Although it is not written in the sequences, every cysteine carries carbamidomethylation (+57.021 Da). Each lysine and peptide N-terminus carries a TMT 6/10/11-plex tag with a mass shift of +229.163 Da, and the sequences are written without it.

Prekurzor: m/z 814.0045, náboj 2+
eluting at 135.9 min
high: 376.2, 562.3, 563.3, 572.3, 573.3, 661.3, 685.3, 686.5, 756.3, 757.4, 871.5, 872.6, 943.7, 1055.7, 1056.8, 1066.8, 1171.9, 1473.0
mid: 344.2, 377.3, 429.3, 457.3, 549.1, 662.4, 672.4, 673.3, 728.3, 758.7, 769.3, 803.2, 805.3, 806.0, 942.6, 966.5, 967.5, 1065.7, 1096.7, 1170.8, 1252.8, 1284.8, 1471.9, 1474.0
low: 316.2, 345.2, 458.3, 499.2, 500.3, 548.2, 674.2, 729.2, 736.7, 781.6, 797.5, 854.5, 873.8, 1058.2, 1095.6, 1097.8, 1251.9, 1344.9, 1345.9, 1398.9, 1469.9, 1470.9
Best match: NLDLAPIVWK, confident
Chemical formula: C72[13C]8H129N15[15N]2O18
Precursor error: +2.1 ppm
Intensity explained: 48%
Neutral mass: 1625.994 Da
Specificity: one end was not made by the enzyme
Stretches of unproven order: P6-I7
Assigned peaks: 316.2 = a1, 344.2 = b1, 376.2 = y1, 377.3 = y1 iso1, 429.3 = a2, 457.3 = b2, 562.3 = y2, 572.3 = b3, 573.3 = b3 iso1, 661.3 = y3, 685.3 = b4, 756.3 = b5, 854.5 = y5-NH3, 871.5 = y5, 942.6 = y6, 966.5 = b7, 1055.7 = y7, 1065.7 = b8, 1170.8 = y8, 1251.9 = b9

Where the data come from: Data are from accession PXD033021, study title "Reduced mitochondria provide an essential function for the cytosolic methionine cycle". The sample analysed here came from Paratrimastix pyriformis. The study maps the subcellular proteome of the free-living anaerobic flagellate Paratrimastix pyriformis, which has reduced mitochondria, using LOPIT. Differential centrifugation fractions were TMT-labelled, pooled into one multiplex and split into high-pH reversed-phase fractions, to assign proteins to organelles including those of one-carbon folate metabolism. Conditions of this sample: material: cells; tmt channels: differential centrifugation subcellular fractions (LOPIT). The proteins were cleaved with trypsin. Peptides were fragmented with CID and the spectra were recorded on Orbitrap Fusion. Fragment tolerance: 0.5 m/z.